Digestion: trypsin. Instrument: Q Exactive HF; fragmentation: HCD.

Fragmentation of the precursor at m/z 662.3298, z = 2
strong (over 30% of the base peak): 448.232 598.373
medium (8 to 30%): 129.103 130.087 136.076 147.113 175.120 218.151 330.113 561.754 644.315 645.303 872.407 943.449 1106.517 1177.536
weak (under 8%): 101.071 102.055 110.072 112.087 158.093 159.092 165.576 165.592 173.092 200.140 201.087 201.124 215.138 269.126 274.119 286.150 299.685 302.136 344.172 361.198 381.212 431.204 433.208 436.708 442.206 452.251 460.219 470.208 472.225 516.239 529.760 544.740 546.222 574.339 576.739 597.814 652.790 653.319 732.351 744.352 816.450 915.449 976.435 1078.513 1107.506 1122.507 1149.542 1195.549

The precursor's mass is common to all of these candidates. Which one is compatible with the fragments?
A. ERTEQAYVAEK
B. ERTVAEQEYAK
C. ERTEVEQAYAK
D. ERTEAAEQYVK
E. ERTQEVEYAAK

C: ERTEVEQAYAK.

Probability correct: 0.90
Annotated peaks:
- 101.07: imm. Q
- 102.06: a1
- 112.09: imm. R-NH3
- 129.10: y1-H2O
- 130.09: y1-NH3
- 136.08: imm. Y
- 147.11: y1
- 200.14: y2-H2O
- 201.12: y2-NH3
- 218.15: y2
- 269.13: b2-NH3
- 286.15: b2
- 381.21: y3
- 436.71: b7²⁺
- 452.25: y4
- 472.23: b8²⁺
- 516.24: b4
- 597.81: y10²⁺
- 653.32: precursor-H2O²⁺
- 744.35: b6
- 872.41: b7
- 915.45: a8
- 943.45: b8
- 1078.51: a9
- 1106.52: b9
- 1177.54: b10